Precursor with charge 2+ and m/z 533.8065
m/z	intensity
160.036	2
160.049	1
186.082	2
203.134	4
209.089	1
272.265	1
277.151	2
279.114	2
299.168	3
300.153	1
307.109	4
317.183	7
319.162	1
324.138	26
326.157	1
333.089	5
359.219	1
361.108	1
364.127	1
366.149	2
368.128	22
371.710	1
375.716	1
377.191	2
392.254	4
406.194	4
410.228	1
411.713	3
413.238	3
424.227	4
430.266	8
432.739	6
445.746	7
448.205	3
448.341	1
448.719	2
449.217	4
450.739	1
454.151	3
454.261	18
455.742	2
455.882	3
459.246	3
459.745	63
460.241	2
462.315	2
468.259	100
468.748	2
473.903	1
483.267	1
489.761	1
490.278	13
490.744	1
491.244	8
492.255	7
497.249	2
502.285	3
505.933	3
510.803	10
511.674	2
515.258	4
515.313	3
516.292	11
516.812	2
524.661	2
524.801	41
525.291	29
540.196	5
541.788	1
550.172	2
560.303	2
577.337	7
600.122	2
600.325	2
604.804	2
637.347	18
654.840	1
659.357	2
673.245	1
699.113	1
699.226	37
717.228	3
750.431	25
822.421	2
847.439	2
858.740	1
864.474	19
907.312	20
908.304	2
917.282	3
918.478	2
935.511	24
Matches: {"GRYLFLNAI": "99%"}
Modifications: none
Explained intensity: 56%
Backbone bonds with an ion: 6 of 8
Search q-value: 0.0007
From protein: CCR4-NOT transcription complex subunit 1 (CNOT1, A5YKK6)
Protein positions: 2262-2270
Protein's organism: Homo sapiens
Neutral mass: 1065.598 Da
Peaks accounted for: 300.153: y3-NH3 | 317.183: y3 | 375.716: b6²⁺ | 377.191: b3 | 413.238: y4-NH3 | 424.227: b7-NH3²⁺ | 430.266: y4 | 432.739: b7²⁺ | 459.745: b8-NH3²⁺ | 468.259: b8²⁺ | 490.278: b4 | 524.801: parent-H2O²⁺ | 525.291: parent-NH3²⁺ | 560.303: y5-NH3 | 577.337: y5 | 637.347: b5 | 750.431: b6 | 847.439: b7-NH3 | 864.474: b7 | 918.478: b8-NH3 | 935.511: b8

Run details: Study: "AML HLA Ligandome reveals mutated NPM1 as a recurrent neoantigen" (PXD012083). Species: Homo sapiens. Recorded for this sample: material: peripheral blood mononuclear cells; clinical group: acute myeloid leukemia; extract: HLA-bound peptides (immunoprecipitation). Protease treatment was omitted before the peptides were measured. Peptides were fragmented with CID.